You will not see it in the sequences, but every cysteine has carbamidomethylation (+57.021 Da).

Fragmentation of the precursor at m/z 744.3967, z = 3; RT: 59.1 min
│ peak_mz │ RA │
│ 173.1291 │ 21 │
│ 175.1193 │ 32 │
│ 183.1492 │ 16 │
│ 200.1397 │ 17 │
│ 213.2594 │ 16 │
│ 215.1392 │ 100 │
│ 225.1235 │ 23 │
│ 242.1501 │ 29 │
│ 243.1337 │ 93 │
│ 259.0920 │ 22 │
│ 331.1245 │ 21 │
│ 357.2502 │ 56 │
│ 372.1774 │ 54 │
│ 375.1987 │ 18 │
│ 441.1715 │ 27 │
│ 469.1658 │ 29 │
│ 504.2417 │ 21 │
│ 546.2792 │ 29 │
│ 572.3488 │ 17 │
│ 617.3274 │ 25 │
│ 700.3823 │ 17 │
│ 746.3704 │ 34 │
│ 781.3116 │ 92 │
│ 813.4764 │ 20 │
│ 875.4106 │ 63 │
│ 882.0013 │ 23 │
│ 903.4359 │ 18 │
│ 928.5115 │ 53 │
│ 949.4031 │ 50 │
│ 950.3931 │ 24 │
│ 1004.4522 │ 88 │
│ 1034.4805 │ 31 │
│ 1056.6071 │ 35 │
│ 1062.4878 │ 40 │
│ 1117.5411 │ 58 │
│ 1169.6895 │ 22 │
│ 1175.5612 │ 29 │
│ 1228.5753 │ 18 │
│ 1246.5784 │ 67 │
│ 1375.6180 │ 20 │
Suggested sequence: [Acetyl]-SSDHPTNPALLKDIQSGAPLK
Estimated confidence: 0.90
Could also be: n/a
PTMs: acetylation on the N-terminus
Elemental formula: C97H159N27O33
Intensity explained: 33%
From protein: Thymosin beta (DPMN_113171, A0A9D4KH13)
Organism: Dreissena polymorpha
Neutral mass: 2230.168 Da
Order not fixed by the main ion series: S1-H4, P5-N7, P8-A9, I14-A18, P19-K21
Peak annotations:
  781.3116 b7
  357.2502 y3
  928.5115 y9
  949.4031 b9
  1062.4878 b10
  1056.6071 y10
  1175.5612 b11
  469.1658 b4
  441.1715 a4
  882.0013 y17²⁺
  1169.6895 y11
  813.4764 y8

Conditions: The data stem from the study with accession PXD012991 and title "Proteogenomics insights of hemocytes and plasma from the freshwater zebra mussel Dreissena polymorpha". Source organism: Dreissena polymorpha. Enzymatic digestion was performed using trypsin. Instrument for these spectra: Q Exactive.